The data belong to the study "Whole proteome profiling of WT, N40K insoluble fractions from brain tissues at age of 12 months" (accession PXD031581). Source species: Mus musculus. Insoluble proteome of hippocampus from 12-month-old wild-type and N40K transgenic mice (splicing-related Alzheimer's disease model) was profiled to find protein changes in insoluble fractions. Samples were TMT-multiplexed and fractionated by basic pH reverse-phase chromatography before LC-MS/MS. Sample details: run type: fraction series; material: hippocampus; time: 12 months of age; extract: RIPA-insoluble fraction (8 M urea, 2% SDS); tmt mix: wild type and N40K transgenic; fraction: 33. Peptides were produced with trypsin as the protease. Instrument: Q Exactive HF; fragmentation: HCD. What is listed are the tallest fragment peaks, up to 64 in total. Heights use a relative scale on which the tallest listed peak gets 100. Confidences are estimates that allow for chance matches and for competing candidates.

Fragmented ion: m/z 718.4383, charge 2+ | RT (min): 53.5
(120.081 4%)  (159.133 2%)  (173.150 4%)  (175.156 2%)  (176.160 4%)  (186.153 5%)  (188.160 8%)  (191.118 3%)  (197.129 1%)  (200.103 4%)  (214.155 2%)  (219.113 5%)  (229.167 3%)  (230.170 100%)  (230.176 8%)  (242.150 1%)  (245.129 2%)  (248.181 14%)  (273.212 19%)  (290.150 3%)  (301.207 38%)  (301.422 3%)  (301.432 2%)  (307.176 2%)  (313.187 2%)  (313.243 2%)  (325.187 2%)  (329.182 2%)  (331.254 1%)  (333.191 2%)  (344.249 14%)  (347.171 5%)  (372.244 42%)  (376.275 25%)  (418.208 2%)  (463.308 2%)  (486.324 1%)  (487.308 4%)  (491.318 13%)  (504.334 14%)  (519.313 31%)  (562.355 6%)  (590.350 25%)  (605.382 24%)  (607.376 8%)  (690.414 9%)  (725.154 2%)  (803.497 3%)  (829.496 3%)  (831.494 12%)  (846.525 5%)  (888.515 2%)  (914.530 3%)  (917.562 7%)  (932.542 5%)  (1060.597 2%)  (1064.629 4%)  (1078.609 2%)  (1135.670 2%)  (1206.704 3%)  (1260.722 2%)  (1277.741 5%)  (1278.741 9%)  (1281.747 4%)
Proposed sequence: [+229.1629]-AAFAQLTQK[+229.1629]
Probability: 99%
PTMs: a TMT 6/10/11-plex tag on the N-terminus and a TMT 6/10/11-plex tag on K9
Formula: C60[13C]8H112N14[15N]2O17
Share of listed intensity explained: 79%
Observed mass: 1434.862 Da
Order taken from the database: Q5-L6
Ions assigned:
(120.081 4%) [immonium F]  (159.133 2%) [n/a]  (173.150 4%) [n/a]  (175.156 2%) [n/a]  (176.160 4%) [n/a]  (186.153 5%) [n/a]  (188.160 8%) [n/a]  (191.118 3%) [int AF-CO]  (197.129 1%) [n/a]  (200.103 4%) [int AQ]  (214.155 2%) [int QL-CO]  (219.113 5%) [int AF]  (229.167 3%) [n/a]  (230.170 100%) [tag ion]  (230.176 8%) [n/a]  (242.150 1%) [int QL]  (245.129 2%) [n/a]  (248.181 14%) [n/a]  (273.212 19%) [a1]  (290.150 3%) [int AFA]  (301.207 38%) [b1]  (301.422 3%) [n/a]  (301.432 2%) [n/a]  (307.176 2%) [n/a]  (313.187 2%) [int AQL]  (313.243 2%) [n/a]  (325.187 2%) [n/a]  (329.182 2%) [n/a]  (331.254 1%) [n/a]  (333.191 2%) [n/a]  (344.249 14%) [a2]  (347.171 5%) [int FAQ]  (372.244 42%) [b2]  (376.275 25%) [y1]  (418.208 2%) [int AFAQ]  (463.308 2%) [n/a]  (486.324 1%) [y2-H2O]  (487.308 4%) [y2-NH3]  (491.318 13%) [a3]  (504.334 14%) [y2]  (519.313 31%) [b3]  (562.355 6%) [a4]  (590.350 25%) [b4]  (605.382 24%) [y3]  (607.376 8%) [n/a]  (690.414 9%) [n/a]  (725.154 2%) [n/a]  (803.497 3%) [a6]  (829.496 3%) [y5-NH3]  (831.494 12%) [b6]  (846.525 5%) [y5]  (888.515 2%) [n/a]  (914.530 3%) [b7-H2O]  (917.562 7%) [y6]  (932.542 5%) [b7]  (1060.597 2%) [b8]  (1064.629 4%) [y7]  (1078.609 2%) [n/a]  (1135.670 2%) [y8]  (1206.704 3%) [n/a]  (1260.722 2%) [n/a]  (1277.741 5%) [n/a]  (1278.741 9%) [n/a]  (1281.747 4%) [n/a]